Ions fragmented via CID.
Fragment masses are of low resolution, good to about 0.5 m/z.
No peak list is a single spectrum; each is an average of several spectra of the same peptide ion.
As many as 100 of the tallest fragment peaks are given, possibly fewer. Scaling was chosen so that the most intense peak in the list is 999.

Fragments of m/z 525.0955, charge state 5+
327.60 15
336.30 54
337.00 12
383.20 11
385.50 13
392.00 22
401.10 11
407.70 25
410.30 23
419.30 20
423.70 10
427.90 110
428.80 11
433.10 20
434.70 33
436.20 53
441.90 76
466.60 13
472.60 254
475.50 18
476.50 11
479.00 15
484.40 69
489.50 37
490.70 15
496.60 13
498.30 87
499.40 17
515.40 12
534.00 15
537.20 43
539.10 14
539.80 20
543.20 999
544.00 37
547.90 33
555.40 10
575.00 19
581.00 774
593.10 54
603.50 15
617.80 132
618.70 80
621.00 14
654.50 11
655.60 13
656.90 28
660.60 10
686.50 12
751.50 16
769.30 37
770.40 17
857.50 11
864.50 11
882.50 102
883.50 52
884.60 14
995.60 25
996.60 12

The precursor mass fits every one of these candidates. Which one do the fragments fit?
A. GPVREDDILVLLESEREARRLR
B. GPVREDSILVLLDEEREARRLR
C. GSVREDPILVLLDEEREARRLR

Chosen: A (GPVREDDILVLLESEREARRLR).

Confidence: secure
Ions assigned: 336.30: y5 2+, 410.30: b4, 441.90: b8 2+, 472.60: y11 3+, 498.30: b9 2+, 543.20: y13 3+, 547.90: b10 2+, 581.00: y14 3+, 656.90: y16 3+, 882.50: b8, 883.50: b8 13C, 995.60: b9, 996.60: b9 13C